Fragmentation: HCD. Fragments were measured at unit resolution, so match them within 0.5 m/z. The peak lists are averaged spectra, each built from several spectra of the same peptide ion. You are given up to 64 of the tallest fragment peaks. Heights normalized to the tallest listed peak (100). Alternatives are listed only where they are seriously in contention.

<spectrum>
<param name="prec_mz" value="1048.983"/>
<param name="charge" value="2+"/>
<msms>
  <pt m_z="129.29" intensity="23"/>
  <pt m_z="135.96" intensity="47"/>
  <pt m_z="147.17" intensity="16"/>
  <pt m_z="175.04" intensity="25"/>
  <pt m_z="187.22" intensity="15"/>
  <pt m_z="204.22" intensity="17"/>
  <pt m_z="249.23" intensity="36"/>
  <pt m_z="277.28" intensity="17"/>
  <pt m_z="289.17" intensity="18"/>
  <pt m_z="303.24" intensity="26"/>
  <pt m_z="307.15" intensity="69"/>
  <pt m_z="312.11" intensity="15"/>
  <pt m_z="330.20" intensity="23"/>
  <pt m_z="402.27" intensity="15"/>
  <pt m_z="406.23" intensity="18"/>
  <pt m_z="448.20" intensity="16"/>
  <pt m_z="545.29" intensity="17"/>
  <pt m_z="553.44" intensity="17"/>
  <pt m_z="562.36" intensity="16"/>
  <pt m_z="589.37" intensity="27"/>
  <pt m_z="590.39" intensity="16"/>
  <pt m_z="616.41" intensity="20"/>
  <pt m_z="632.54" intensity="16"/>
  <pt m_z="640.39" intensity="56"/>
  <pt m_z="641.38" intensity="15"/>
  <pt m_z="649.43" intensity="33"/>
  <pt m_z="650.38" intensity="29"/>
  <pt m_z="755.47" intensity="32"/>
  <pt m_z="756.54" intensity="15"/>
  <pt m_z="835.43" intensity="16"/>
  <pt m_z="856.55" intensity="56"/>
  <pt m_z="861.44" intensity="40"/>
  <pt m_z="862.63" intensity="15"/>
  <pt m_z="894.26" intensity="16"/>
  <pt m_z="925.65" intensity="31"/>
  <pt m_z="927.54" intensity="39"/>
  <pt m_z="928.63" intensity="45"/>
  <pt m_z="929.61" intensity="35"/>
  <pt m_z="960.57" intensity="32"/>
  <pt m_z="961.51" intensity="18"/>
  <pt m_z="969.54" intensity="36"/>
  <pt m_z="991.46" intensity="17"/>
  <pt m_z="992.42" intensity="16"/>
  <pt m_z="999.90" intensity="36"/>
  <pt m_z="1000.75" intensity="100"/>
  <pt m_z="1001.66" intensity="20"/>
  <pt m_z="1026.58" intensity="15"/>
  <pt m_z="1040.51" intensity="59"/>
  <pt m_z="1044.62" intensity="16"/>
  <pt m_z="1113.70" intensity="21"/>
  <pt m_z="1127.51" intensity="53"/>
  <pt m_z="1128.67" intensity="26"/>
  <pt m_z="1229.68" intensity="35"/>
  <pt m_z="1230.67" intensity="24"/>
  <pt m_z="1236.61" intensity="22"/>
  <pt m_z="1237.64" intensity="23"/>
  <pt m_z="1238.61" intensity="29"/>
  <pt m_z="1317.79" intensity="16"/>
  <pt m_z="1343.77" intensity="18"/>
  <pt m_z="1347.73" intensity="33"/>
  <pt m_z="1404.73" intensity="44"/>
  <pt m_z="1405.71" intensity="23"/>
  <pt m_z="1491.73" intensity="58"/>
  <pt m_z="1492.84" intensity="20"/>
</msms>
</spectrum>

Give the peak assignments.
y1+ +K (147.17) | y2+ +C(cam) (307.15) | y3+ +V (406.23) | y4+ +F (553.44) | y5+ +S (640.39) | y6+ +D (755.47) | y7+ +T (856.55) | y8+ +L (969.54) | y10+ +SA (1127.51) | y12+ +GY (1347.73) | y13+ +G (1404.73) | y14+ +S (1491.73) | b2+ +IY (277.28) | y2-H2O+ (289.17) | b6-NH3+ (589.37) | a2+ (249.23) | immonium Y (135.96) | y5+ isotope (641.38) | y6+ isotope (756.54) | y10+ isotope (1128.67) | y13+ isotope (1405.71) | y14+ isotope (1492.84)

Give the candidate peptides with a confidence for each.
IYGGSQSGGYSALTDSFVC(cam)K
P(correct): 99%
Alternatives: n/a